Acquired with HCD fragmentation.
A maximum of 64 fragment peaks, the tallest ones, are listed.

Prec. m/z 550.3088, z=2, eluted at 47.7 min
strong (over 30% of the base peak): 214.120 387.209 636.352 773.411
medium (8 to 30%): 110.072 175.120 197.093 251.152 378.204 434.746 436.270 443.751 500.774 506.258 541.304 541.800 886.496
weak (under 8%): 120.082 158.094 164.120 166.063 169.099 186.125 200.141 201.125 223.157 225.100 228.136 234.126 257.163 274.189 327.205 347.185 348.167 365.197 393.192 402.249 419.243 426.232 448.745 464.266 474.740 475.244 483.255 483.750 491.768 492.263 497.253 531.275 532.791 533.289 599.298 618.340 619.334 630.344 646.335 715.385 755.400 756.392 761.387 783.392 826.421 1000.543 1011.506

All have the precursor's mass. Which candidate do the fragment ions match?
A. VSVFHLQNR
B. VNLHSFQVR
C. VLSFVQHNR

Choose B, VNLHSFQVR.

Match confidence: firm
Fragment assignments: 110.072 imm. H; 120.082 imm. F; 158.094 y1-NH3; 175.120 y1; 186.125 a2; 197.093 b2-NH3; 200.141 int NL-CO; 214.120 b2; 223.157 int LH-CO; 225.100 int HS; 228.136 int NL; 251.152 int LH; 257.163 y2-NH3; 274.189 y2; 327.205 b3; 365.197 int NLH; 378.204 y6-H2O^2; 387.209 y6^2; 402.249 y3; 434.746 y7-H2O^2; 436.270 a4; 443.751 y7^2; 464.266 b4; 491.768 y8-H2O^2; 492.263 y8-NH3^2; 500.774 y8^2; 533.289 b5-H2O; 541.304 parent-H2O^2; 541.800 parent-NH3^2; 618.340 y5-H2O; 636.352 y5; 755.400 y6-H2O; 773.411 y6; 826.421 b7; 886.496 y7; 1000.543 y8